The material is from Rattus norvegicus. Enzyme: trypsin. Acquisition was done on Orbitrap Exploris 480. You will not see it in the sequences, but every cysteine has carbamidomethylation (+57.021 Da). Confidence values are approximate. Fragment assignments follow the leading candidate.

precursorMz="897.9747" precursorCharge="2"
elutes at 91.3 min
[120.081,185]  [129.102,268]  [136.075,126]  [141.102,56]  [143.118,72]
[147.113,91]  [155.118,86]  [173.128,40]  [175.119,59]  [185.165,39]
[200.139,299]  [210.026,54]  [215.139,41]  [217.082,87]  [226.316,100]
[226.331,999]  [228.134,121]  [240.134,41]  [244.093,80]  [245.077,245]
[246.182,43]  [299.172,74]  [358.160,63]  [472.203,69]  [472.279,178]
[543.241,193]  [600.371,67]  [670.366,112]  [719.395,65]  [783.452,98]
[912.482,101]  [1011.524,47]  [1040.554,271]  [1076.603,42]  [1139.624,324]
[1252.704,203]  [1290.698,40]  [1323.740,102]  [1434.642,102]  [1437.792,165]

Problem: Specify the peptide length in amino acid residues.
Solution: Its length is 15 residues.

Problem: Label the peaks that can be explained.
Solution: 147.113 is y1 +K, 670.366 is y5, 783.452 is y6 +L, 1040.554 is y8 +QE, 1139.624 is y9 +V, 1252.704 is y10 +L, 1323.740 is y11 +A, 1437.792 is y12 +N, 719.395 is y12 2+, 245.077 is b2 +DE, 358.160 is b3 +I, 472.203 is b4 +N, 543.241 is b5 +A, 129.102 is y1-H2O, 217.082 is a2, 200.139 is int. IN-CO, 228.134 is int. IN, 299.172 is int. INA, 120.081 is imm. F, 136.075 is imm. Y

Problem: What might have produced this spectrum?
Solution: DEINALVQELGFYRK
How sure: 99%

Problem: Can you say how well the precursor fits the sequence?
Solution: Using the theoretical m/z of 897.9729, one obtains an error of +2.0 ppm.

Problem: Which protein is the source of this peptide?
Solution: Selenoprotein M (Selenom, A0A0G2JZZ4), residues 102 to 116; it is shared, with other genes numbering 1.

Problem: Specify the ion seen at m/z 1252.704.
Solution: That's y10 at m/z 1252.704, in other words the last 10 residues (LVQELGFYRK), charge 1+.